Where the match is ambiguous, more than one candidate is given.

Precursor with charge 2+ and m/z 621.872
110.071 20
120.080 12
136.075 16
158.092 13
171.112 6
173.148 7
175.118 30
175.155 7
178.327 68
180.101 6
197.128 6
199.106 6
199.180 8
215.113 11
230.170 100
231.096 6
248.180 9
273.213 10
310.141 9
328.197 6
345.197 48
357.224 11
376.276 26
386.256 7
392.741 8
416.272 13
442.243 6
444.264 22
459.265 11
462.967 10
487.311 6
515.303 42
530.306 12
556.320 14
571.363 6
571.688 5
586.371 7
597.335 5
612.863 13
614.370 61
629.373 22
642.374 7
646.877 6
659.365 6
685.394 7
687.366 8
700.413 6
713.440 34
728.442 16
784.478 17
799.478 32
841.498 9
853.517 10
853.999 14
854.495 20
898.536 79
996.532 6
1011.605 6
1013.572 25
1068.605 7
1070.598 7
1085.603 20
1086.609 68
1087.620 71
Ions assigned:
* 230.17 = tag ion
* 614.37 = b4
* 345.20 = b1
* 515.30 = b3
* 713.44 = b5
* 799.48 = y9
* 175.12 = y1
* 444.26 = b2
* 629.37 = y7
* 784.48 = b6
* 728.44 = y8
* 416.27 = a2
* 612.86 = precursor-H2O^2
* 158.09 = y1-NH3
* 530.31 = y6
* 215.11 = y2-NH3
* 459.27 = y5
* 841.50 = b7
* 442.24 = y5-NH3
* 328.20 = y3-NH3
* 487.31 = a3
* 171.11 = internal VA
* 1011.61 = b9
Candidate: [+229.1629]-DVAVVAGGLGR (secure)
Elemental formula: C51[13C]4H96N15[15N]O16; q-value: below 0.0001; Organism: Homo sapiens; Order not shown by the fragments: G8-L9

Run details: The sample is from Homo sapiens. Conditions of this sample: material: cultured cells. Protease for the digest: trypsin. Tandem mass spectra were obtained on Orbitrap Fusion Lumos by means of HCD fragmentation.